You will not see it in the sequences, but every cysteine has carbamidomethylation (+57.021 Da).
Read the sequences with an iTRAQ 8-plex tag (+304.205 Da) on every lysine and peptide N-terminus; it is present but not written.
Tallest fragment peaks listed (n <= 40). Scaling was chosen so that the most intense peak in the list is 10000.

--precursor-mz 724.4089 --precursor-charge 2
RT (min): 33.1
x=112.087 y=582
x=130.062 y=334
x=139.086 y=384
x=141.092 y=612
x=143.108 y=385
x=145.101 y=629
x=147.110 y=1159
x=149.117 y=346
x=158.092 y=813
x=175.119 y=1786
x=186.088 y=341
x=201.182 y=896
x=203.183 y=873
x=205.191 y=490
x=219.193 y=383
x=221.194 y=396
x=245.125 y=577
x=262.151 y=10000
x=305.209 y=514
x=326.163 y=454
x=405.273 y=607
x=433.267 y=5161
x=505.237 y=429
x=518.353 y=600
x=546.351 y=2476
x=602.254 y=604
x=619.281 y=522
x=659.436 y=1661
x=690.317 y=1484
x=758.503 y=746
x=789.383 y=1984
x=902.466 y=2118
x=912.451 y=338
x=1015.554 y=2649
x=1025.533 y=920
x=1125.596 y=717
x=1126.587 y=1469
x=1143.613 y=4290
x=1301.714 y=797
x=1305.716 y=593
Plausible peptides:
1. QLIVANAGDSR: confident
Chemical formula: C54[13C]7H106N19[15N]O20; Precursor error: -4.5 ppm; Cleavages seen: 8 of 10; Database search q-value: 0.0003; Protein match: Protein phosphatase 1G (PPM1G, A0A452DQH5); Observed mass: 1446.803 Da; Order taken from the database: A7-D9
Marked peaks:
262.151 y(2)
433.267 b(1)
1015.554 y(10)
546.351 b(2)
902.466 y(9)
789.383 y(8)
175.119 y(1)
659.436 b(3)
690.317 y(7)
158.092 y(1)-NH3
758.503 b(4)
405.273 a(1)
602.254 y(6)-NH3
518.353 a(2)
112.087 immonium R-NH3
245.125 y(2)-NH3
619.281 y(6)
305.209 whole tag
505.237 y(5)
186.088 internal AN

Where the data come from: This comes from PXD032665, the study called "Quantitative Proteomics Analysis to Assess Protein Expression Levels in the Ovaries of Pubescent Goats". Organism(s): Capra hircus. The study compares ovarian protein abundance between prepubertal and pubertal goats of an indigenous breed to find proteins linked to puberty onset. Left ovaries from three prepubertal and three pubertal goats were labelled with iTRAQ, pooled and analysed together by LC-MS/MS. The sample: strain: Anhui white goat; material: ovary; itraq mix: prepubertal and pubertal ovaries. Enzymatic digestion was performed using trypsin. The data come from Q Exactive HF.